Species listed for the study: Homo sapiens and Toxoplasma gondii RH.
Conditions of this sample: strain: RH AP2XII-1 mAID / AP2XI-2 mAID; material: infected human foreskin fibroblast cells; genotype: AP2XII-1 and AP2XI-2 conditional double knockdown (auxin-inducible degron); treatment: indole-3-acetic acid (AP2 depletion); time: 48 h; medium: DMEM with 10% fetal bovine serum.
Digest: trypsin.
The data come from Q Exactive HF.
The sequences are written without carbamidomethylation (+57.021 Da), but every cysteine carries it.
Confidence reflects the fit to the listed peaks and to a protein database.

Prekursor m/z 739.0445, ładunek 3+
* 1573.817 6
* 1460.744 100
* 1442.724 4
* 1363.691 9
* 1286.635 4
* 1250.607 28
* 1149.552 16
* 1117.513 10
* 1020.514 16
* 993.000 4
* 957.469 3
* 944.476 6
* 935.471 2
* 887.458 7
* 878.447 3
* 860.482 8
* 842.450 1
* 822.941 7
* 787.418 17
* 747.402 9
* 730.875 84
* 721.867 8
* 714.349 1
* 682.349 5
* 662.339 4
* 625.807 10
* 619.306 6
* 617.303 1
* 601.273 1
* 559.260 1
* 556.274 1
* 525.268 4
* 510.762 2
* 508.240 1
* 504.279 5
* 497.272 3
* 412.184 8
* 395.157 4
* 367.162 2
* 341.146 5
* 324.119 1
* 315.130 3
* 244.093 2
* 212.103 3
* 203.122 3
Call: MVPNEALPLTECLKDTVER
Assignment confidence: 0.99
Chemical formula: C94H159N25O32S2
Monoisotopic mass: 2214.1024 Da
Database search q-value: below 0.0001
Marked peaks: a2 = 203.12; int(PN) = 212.10; int(NE) = 244.09; int(NEA) = 315.13; int(PNE) = 341.15; int(PNEA) = 412.18; y4 = 504.28; y8^2 = 510.76; int(PNEAL) = 525.27; y5 = 619.31; y10^2 = 625.81; y17^3 = 662.34; y11^2 = 682.35; int(PLTECL) = 714.35; y12-H2O^2 = 721.87; y12^2 = 730.88; y6 = 747.40; y13^2 = 787.42; y14^2 = 822.94; y7 = 860.48; y15-H2O^2 = 878.45; y15^2 = 887.46; y16-H2O^2 = 935.47; y16^2 = 944.48; y17^2 = 993.00; y8 = 1020.51; y9 = 1149.55; y10 = 1250.61; y11 = 1363.69; y12-H2O = 1442.72; y12 = 1460.74; y13 = 1573.82